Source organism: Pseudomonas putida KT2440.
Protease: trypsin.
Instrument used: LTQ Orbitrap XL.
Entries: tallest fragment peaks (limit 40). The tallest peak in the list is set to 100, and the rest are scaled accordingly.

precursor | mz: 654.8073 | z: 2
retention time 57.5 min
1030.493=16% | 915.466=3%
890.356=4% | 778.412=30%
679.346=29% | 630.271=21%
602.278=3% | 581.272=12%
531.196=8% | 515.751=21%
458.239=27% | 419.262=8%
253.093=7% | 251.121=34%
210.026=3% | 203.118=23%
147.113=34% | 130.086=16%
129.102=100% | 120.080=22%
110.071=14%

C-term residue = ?
Lysine, i.e. K.

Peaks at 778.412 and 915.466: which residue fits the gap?
Gap of 137.054 observed, consistent with residue mass 137.059 for histidine (H).

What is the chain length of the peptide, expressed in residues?
11 residues long.

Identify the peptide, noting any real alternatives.
FMN[Deamidated]HVMESGKK
ID confidence: very strong

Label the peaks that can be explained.
* 110.071 = imm. H
* 120.080 = imm. F
* 129.102 = y(1)-H2O
* 130.086 = y(1)-NH3
* 147.113 = y(1)
* 251.121 = a(2)
* 253.093 = int N[Deamidated]H
* 419.262 = y(4)
* 458.239 = y(8) 2+
* 515.751 = y(9) 2+
* 531.196 = b(4)
* 581.272 = y(10) 2+
* 602.278 = a(5)
* 630.271 = b(5)
* 679.346 = y(6)
* 778.412 = y(7)
* 890.356 = b(7)
* 915.466 = y(8)
* 1030.493 = y(9)

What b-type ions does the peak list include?
b4, b5 and b7.

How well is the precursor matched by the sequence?
Referenced to the computed m/z of 654.8074, the error is -0.1 ppm.